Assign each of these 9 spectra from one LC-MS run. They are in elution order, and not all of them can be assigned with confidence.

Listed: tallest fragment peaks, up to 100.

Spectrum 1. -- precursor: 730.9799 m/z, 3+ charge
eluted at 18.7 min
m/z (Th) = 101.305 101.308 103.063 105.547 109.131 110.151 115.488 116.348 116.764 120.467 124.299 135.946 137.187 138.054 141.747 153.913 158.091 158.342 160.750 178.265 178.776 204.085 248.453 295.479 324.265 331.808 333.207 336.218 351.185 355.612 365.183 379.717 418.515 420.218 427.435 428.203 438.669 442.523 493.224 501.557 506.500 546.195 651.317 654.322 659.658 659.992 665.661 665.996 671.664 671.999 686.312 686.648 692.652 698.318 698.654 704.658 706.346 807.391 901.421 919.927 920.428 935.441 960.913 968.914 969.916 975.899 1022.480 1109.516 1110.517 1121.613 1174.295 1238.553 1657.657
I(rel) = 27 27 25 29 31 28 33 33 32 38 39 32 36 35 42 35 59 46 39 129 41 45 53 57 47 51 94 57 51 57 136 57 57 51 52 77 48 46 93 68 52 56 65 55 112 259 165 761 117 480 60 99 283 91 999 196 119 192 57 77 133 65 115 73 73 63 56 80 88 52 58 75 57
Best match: [+304.2071]-S[+79.9663]RTGS[+79.9663]ESSQTGASATSGR (prob. 0.65); else [+304.2071]-SRT[+79.9663]GS[+79.9663]ESSQTGASATSGR (prob. 0.20)
The doubt is over which residue is modified.
Assignments, assuming the first: y1-NH3 158.09 | b3^2 365.18 | y4 420.22 | b5-H3PO4^2 428.20 | parent-H3PO4^3 698.32 | y8 706.35 | y9 807.39 | y10 935.44 | y11 1022.48 | y12 1109.52 | y12+i 1110.52 | y13 1238.55

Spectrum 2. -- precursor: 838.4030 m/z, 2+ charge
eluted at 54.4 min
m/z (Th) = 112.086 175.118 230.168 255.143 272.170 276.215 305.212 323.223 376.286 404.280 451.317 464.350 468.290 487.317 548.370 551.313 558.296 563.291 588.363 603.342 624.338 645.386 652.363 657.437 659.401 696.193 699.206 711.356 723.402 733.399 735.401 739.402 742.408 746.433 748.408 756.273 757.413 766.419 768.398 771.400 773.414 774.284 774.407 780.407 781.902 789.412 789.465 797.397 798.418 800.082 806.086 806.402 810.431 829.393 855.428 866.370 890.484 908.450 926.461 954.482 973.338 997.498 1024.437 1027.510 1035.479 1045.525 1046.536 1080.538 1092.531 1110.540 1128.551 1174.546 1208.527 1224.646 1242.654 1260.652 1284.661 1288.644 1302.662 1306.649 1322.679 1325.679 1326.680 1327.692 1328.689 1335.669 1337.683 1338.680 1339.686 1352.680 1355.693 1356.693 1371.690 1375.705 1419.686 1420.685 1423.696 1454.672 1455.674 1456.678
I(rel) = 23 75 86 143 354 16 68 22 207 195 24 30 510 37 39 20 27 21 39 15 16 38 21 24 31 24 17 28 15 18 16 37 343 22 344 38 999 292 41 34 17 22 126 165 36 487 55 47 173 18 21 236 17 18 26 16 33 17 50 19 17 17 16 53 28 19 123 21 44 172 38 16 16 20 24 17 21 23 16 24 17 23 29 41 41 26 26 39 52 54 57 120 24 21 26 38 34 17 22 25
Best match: [+304.2071]-VM[+15.9949]TASGSSS[+79.9663]PVPR (prob. 0.90); else [+304.2071]-VM[+15.9949]TASGSS[+79.9663]SPVPR (prob. 0.05)
The doubt is over which residue is modified.
Assignments, assuming the first: immonium R-NH3 112.09 | y1 175.12 | y2-NH3 255.14 | y2 272.17 | intact tag 305.21 | a1 376.29 | b1 404.28 | y4 468.29 | b2-CH4SO 487.32 | b2 551.31 | b3-CH4SO 588.36 | y6-H3PO4 624.34 | b3 652.36 | b4-CH4SO 659.40 | b4 723.40 | b5-CH4SO 746.43 | y8-H3PO4 768.40 | parent-H3PO4^2 789.41 | parent-CH4SO^2 806.40 | b5 810.43 | parent-H2O^2 829.39 | y9-H3PO4 855.43 | y8 866.37 | b7-CH4SO 890.48 | y10-H3PO4 926.46 | b7 954.48 | y10 1024.44 | y11-H3PO4 1027.51 | b9-H3PO4 1110.54 | y12-H3PO4 1174.55 | y12-CH4SO 1208.53 | b11-H3PO4 1306.65

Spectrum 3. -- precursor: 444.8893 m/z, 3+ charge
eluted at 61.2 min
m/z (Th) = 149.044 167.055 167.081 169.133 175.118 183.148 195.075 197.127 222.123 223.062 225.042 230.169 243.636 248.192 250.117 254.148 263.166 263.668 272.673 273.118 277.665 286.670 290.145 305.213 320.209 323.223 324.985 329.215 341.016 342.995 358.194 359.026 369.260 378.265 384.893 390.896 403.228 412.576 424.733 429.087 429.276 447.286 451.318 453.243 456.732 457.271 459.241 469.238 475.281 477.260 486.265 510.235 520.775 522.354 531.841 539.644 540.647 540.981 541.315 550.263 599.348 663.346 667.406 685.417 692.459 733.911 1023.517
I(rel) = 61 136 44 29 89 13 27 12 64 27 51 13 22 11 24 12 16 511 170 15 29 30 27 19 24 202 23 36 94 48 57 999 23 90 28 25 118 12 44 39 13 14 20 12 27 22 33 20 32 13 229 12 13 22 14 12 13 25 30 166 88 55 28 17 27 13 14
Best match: [+304.2071]-TS[+79.9663]PLM[+15.9949]LDR (prob. 0.70); else [+304.2071]-T[+79.9663]SPLM[+15.9949]LDR (prob. 0.20)
The doubt is over which residue is modified.
Assignments, assuming the first: y1 175.12 | y2-NH3 273.12 | y2 290.15 | intact tag 305.21 | a1 378.27 | y3 403.23 | b2-H3PO4 475.28 | y4-CH4SO 486.27 | y4 550.26 | y5-CH4SO 599.35 | y5 663.35 | b4-H3PO4 685.42

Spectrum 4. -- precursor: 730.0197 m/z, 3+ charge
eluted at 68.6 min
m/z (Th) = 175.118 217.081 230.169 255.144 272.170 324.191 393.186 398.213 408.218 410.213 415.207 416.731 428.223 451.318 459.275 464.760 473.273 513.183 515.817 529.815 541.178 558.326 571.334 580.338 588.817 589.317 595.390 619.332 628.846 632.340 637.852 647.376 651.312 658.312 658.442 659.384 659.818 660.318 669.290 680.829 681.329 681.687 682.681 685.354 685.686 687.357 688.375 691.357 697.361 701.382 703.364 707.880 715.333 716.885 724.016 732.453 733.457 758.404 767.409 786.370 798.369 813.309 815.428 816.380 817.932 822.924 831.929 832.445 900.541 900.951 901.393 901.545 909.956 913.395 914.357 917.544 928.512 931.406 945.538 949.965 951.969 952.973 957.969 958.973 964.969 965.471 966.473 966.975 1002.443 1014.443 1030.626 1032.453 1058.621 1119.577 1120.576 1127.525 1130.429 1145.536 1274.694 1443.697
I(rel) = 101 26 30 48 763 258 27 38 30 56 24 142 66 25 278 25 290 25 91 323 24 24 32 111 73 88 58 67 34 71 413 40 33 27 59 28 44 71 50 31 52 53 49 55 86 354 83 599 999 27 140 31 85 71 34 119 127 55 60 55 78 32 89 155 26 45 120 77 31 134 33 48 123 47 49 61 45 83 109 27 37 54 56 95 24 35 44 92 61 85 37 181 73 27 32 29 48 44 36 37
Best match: [+304.2071]-RADANLLTDTGTESS[+79.9663]PR (prob. 0.95)
Assignments: y1 175.12 | int(TD) 217.08 | y2-NH3 255.14 | y2 272.17 | b3^2 324.19 | b5-NH3^2 408.22 | b5^2 416.73 | y4-H3PO4 428.22 | b6-NH3^2 464.76 | b6^2 473.27 | b7^2 529.82 | b8-H2O^2 571.33 | b8^2 580.34 | b9-H2O^2 628.85 | b9^2 637.85 | b3 647.38 | y6-H3PO4 658.31 | b10^2 688.38 | parent-H3PO4^3 697.36 | b4-NH3 701.38 | b11-H2O^2 707.88 | y7-H3PO4 715.33 | b11^2 716.89 | parent-H2O^3 724.02 | b12-H2O^2 758.40 | b12^2 767.41 | y7 813.31 | b5-NH3 815.43 | y8-H3PO4 816.38 | b13-H2O^2 822.92 | b13^2 831.93 | b15-H3PO4^2 909.96 | y8 914.36 | a6 917.54 | b6-NH3 928.51 | y9-H3PO4 931.41 | b6 945.54 | a7 1030.63 | y10-H3PO4 1032.45 | b7 1058.62 | y10 1130.43 | y11-H3PO4 1145.54 | b9 1274.69 | y14-H3PO4 1443.70

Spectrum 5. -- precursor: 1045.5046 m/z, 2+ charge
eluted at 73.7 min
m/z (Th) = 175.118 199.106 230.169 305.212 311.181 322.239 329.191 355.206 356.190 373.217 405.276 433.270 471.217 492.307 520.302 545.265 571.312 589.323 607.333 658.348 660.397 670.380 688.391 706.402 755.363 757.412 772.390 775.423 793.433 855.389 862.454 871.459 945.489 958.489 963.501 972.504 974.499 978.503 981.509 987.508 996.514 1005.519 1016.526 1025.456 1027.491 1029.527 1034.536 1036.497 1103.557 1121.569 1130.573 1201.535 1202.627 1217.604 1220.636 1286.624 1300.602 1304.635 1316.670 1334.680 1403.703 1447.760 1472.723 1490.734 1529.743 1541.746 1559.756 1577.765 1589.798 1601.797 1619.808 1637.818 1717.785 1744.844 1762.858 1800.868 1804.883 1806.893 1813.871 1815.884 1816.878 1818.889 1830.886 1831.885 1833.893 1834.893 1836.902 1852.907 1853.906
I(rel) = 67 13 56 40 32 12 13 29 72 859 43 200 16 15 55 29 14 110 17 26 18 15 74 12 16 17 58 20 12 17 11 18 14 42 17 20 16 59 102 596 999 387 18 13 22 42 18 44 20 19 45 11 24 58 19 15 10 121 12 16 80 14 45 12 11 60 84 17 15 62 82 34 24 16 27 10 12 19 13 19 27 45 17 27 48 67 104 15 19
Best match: [+304.2071]-QSS[+79.9663]VSSTASVNLGDPTR (prob. 0.90)
Assignments: y1 175.12 | int(PT) 199.11 | intact tag 305.21 | y3-H2O 355.21 | y3-NH3 356.19 | y3 373.22 | a1 405.28 | b1 433.27 | y4-NH3 471.22 | a2 492.31 | b2 520.30 | y5 545.27 | b3-H3PO4 589.32 | y6 658.35 | b4-H3PO4 688.39 | y7-NH3 755.36 | y7 772.39 | b5-H3PO4 775.42 | b5-H2O 855.39 | b6-H3PO4 862.45 | y8 871.46 | y9 958.49 | b7-H3PO4 963.50 | parent-H3PO4^2 996.51 | y10 1029.53 | b8-H3PO4 1034.54 | parent-H2O^2 1036.50 | b9-H3PO4 1121.57 | y11 1130.57 | b9-H2O 1201.54 | y12 1217.60 | b10-H3PO4 1220.64 | y13-H2O 1286.62 | b10-H2O 1300.60 | y13 1304.64 | b11-H3PO4 1334.68 | y14 1403.70 | b12-H3PO4 1447.76 | y15-H3PO4 1472.72 | y16-H3PO4 1559.76 | b14-H3PO4 1619.81 | b14 1717.79

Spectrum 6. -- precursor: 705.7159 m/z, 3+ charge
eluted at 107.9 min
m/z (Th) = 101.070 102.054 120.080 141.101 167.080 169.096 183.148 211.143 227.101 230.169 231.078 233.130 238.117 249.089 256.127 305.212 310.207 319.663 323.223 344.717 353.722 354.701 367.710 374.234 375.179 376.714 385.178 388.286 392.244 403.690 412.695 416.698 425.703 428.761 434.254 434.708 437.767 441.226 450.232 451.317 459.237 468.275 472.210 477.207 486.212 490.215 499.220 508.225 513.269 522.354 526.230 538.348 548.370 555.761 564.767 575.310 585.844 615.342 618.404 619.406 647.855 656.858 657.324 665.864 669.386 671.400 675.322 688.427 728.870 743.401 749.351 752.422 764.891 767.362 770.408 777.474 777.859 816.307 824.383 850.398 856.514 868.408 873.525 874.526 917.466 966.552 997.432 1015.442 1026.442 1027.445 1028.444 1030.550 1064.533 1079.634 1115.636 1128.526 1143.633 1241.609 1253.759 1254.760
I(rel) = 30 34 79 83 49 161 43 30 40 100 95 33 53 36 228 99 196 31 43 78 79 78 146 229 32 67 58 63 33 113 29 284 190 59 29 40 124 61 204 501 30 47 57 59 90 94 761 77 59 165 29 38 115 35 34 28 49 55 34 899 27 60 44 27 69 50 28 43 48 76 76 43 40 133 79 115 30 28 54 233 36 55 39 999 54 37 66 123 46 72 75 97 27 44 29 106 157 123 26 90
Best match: [+304.2071]-S[+79.9663]PPTTM[+15.9949]LLPASPAK[+304.2071] (prob. 0.95)
Assignments: int(PA-CO) 141.10 | int(PA) 169.10 | int(LP-CO) 183.15 | int(LP) 211.14 | int(TM[+15.9949]-H2O) 231.08 | int(PAS-H2O) 238.12 | int(TM[+15.9949]) 249.09 | int(PAS) 256.13 | intact tag 305.21 | y3^2 310.21 | y4-H2O^2 344.72 | y4^2 353.72 | y6-H2O^2 428.76 | y6^2 437.77 | y1 451.32 | b1 472.21 | y2 522.35 | y3 619.41 | int(PPTTM[+15.9949]L) 657.32 | b4-H3PO4 669.39 | y4-H2O 688.43 | b4-H2O 749.35 | b4 767.36 | y5 777.47 | b5-H2O 850.40 | y6-H2O 856.51 | b5 868.41 | y6 874.53 | b6-H3PO4 917.47 | b6-H2O 997.43 | b6 1015.44 | b7-H3PO4 1030.55 | b7-CH4SO 1064.53 | b7 1128.53 | b8-H3PO4 1143.63 | b8 1241.61

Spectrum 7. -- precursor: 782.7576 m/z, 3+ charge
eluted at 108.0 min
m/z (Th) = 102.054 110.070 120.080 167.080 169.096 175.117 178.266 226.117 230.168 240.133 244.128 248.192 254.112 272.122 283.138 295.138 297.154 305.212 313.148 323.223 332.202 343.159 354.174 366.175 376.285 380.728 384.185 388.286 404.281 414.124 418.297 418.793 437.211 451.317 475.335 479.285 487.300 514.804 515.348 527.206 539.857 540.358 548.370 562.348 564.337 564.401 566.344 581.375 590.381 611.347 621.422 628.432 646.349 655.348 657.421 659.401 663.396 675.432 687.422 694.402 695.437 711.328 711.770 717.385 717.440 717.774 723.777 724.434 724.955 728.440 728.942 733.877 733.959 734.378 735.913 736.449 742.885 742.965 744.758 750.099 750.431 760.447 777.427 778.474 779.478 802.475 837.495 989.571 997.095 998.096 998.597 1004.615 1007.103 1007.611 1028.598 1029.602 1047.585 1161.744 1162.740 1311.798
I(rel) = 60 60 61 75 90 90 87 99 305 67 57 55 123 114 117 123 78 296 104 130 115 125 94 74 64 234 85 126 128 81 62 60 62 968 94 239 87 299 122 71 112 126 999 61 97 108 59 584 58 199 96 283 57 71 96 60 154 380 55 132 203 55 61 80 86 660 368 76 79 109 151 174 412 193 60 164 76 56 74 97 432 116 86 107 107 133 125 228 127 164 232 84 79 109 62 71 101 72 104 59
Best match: [+304.2071]-VK[+304.2071]LET[+79.9663]PNT[+79.9663]FPK[+304.2071] (prob. 0.99)
Assignments: immonium E 102.05 | immonium F 120.08 | intact tag 305.21 | a1 376.29 | b1 404.28 | b2^2 418.79 | y1 451.32 | b3^2 475.34 | b4^2 539.86 | b4^2+i 540.36 | y2 548.37 | b5-H3PO4^2 581.38 | int(K[+304.2071]LE-H2O) 657.42 | int(K[+304.2071]LE) 675.43 | y3 695.44 | b7^2 735.91 | parent-H3PO4^3 750.10 | b8-H3PO4^2 777.43 | y4-H3PO4 778.47 | y4-H3PO4+i 779.48 | y6-H3PO4 989.57 | b5-H3PO4 1161.74 | b5-H3PO4+i 1162.74

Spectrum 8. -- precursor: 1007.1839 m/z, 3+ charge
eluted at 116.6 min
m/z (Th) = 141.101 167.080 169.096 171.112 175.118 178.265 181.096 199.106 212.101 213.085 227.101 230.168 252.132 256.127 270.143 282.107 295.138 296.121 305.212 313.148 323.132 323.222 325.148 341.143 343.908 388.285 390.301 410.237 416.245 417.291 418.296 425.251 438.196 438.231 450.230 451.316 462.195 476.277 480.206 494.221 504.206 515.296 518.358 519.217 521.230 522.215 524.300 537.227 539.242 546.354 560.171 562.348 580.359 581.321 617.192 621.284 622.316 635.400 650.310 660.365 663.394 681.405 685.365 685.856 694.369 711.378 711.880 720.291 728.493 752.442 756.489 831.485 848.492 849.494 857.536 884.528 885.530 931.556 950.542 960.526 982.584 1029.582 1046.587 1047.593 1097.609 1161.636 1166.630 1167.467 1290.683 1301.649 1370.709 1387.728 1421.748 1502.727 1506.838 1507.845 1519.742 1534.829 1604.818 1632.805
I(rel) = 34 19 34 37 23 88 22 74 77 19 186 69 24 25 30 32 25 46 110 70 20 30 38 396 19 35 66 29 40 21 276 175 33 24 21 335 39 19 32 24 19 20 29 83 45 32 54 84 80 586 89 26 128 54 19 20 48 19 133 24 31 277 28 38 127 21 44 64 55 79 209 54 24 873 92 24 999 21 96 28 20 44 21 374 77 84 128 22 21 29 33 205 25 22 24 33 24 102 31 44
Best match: [+304.2071]-IQPLEPDS[+79.9663]PTGLPENPTPATEK[+304.2071] (prob. 0.98)
Assignments: int(PA-CO) 141.10 | int(PA) 169.10 | int(GL) 171.11 | int(PT-H2O) 181.10 | int(PT) 199.11 | int(NP) 212.10 | int(PD) 213.09 | int(EP) 227.10 | int(TPA-H2O) 252.13 | int(PTG) 256.13 | int(TPA) 270.14 | int(NPT-H2O) 295.14 | intact tag 305.21 | int(NPT) 313.15 | int(PEN-H2O) 323.13 | int(PEN) 341.14 | a1 390.30 | y5-H2O^2 416.25 | b1 418.30 | y5^2 425.25 | int(PENP) 438.20 | y1 451.32 | y7-H2O^2 515.30 | a2 518.36 | y7^2 524.30 | int(PENPT) 539.24 | b2 546.35 | y2-H2O 562.35 | y2 580.36 | y8^2 581.32 | y3-H2O 663.39 | y3 681.41 | y10-H2O^2 685.37 | y10-NH3^2 685.86 | y10^2 694.37 | a4 728.49 | y4 752.44 | b4 756.49 | y5-H2O 831.49 | y5 849.49 | a5 857.54 | b5 885.53 | y6 950.54 | b6 982.58 | y7-H2O 1029.58 | y7 1047.59 | b7 1097.61 | y8 1161.64 | b8-H3PO4 1166.63 | y9 1290.68 | y10-NH3 1370.71 | y10 1387.73 | b11-H3PO4 1421.75 | b12-H3PO4 1534.83 | a12 1604.82 | b12 1632.81

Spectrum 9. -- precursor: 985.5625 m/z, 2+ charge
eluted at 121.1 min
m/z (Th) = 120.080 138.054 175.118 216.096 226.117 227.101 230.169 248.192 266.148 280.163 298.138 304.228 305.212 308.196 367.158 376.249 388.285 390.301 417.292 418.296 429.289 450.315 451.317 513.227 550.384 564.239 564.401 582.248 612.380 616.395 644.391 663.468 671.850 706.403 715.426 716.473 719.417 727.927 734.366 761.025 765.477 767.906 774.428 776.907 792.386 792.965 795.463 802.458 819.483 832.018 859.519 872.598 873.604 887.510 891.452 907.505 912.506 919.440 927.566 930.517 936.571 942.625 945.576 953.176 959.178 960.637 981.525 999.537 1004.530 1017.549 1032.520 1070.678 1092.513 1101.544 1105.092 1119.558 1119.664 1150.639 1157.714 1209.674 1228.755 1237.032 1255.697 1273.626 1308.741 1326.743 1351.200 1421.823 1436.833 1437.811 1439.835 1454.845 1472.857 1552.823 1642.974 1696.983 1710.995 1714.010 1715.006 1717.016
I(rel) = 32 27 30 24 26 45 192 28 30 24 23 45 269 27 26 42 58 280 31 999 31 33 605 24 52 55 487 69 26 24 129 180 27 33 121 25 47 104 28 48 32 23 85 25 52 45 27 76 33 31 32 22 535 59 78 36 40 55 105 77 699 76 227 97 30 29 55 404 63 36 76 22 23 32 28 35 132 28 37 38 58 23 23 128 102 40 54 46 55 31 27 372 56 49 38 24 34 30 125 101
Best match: [+304.2071]-LPEASQS[+79.9663]PLVLK[+304.2071] (prob. 0.99)
Assignments: int(SQ) 216.10 | int(PE) 227.10 | int(PEA) 298.14 | intact tag 305.21 | a1 390.30 | b1 418.30 | y1 451.32 | int(PEASQ) 513.23 | y2 564.40 | a3 616.40 | b3 644.39 | y3 663.47 | b4 715.43 | y11-H3PO4^2 727.93 | y11-H2O^2 767.91 | y11^2 776.91 | b5 802.46 | y5 873.60 | b6-H2O 912.51 | b6 930.52 | parent-H3PO4^2 936.57 | y6-H3PO4 942.63 | b7-H3PO4 999.54 | y7-H3PO4 1070.68 | y7-H2O 1150.64 | y8-H3PO4 1157.71 | b9-H3PO4 1209.67 | y9-H3PO4 1228.76 | y8 1255.70 | b10-H3PO4 1308.74 | b11-H3PO4 1421.82 | y11-H3PO4 1454.85 | y11 1552.82

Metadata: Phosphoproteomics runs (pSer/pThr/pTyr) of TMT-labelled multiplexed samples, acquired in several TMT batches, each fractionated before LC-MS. Protein digestion was performed with trypsin. For these spectra the fragmentation method was HCD.